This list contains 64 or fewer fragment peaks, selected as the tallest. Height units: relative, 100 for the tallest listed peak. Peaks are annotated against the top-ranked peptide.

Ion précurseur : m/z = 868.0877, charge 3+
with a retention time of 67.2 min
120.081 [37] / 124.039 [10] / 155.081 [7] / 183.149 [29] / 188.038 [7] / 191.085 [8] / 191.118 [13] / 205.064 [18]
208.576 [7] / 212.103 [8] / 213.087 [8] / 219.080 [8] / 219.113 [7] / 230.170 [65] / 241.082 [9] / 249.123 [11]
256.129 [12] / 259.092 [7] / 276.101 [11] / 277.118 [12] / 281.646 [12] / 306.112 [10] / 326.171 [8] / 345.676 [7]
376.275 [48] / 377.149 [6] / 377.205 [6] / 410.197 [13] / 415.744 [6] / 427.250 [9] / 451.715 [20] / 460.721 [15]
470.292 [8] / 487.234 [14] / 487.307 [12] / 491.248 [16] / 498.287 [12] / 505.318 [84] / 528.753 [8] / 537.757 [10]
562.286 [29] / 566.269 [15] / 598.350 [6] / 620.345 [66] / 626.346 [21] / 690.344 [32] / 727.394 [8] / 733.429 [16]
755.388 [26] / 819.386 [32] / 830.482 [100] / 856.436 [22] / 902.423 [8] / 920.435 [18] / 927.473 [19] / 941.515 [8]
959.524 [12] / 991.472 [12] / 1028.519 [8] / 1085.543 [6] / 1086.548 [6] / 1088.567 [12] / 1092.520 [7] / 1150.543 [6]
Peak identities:
* 376.275 = y1
* 505.318 = y2
* 620.345 = y3
* 733.429 = y4
* 830.482 = y5
* 415.744 = y5 2+
* 959.524 = y6
* 1088.567 = y7
* 377.205 = b1
* 491.248 = b2
* 562.286 = b3
* 690.344 = b4
* 819.386 = b5
* 920.435 = b6
* 991.472 = b7
* 1092.520 = b8
* 487.307 = y2-H2O
* 941.515 = y6-H2O
* 427.250 = b2-CH4SO
* 498.287 = b3-CH4SO
* 626.346 = b4-CH4SO
* 755.388 = b5-CH4SO
* 856.436 = b6-CH4SO
* 902.423 = b6-H2O
* 927.473 = b7-CH4SO
* 1028.519 = b8-CH4SO
* 1085.543 = b9-CH4SO
* 191.085 = int. M[+15.9949]A-CO
* 191.118 = int. AF-CO
* 205.064 = int. GM[+15.9949]
* 219.080 = int. M[+15.9949]A
* 219.113 = int. AF
* 241.082 = int. EE-H2O
* 249.123 = int. FE-CO
* 259.092 = int. EE
* 276.101 = int. GM[+15.9949]A
* 277.118 = int. FE
* 306.112 = int. TGM[+15.9949]
* 326.171 = int. PID
* 377.149 = int. ATGM[+15.9949]
* 120.081 = immonium F
* 230.170 = tag ion
* 1086.548 = b9-CH4SO M+1
Best candidate: [+229.1629]-M[+15.9949]NAQETATGM[+15.9949]AFEEPIDEK[+229.1629]
Conf.: confident
PTMs: a TMT 6/10/11-plex tag on the N-terminus, oxidation on M1, oxidation on M10 and a TMT 6/10/11-plex tag on K19
Chemical formula: C104[13C]8H178N24[15N]2O40S2
Precursor error: +2.6 ppm
Intensity explained: 79%
Backbone bonds with an ion: 15 of 18
From protein: 17S U2 SnRNP complex component HTATSF1 (HTATSF1, O43719)
Measured neutral mass: 2601.241 Da
Order taken from the database: G9-F12

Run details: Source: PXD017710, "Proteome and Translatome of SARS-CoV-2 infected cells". Sample: Homo sapiens. Recorded for this sample: run type: fraction series; material: cells; fraction: 2. enzyme=trypsin. Which instrument and fragmentation? Q Exactive HF and HCD.